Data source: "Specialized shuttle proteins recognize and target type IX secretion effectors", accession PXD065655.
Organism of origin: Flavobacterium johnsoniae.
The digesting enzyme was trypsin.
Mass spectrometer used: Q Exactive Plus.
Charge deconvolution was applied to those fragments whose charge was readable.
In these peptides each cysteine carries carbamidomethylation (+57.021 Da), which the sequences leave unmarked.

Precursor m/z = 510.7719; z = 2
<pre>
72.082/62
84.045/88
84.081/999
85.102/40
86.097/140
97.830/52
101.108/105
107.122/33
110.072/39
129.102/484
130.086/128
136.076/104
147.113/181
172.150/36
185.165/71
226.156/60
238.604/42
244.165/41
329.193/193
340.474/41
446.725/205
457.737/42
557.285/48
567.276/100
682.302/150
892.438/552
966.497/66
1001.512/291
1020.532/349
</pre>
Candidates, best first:
1. KPIDYQEK, firm
Molecular formula: C46H73N11O15
Intensity explained: 77%
Cleavages seen: 5 of 7
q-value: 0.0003
Order not fixed by the main ion series: Y5-E7
Fragment assignments: 84.045: immonium E-H2O; 84.081: immonium K-NH3; 86.097: immonium L/I; 101.108: a1; 129.102: y1-H2O; 130.086: y1-NH3; 136.076: immonium Y; 147.113: y1; 226.156: b2; 446.725: y7²⁺; 567.276: y4; 682.302: y5; 892.438: y7; 1020.532: precursor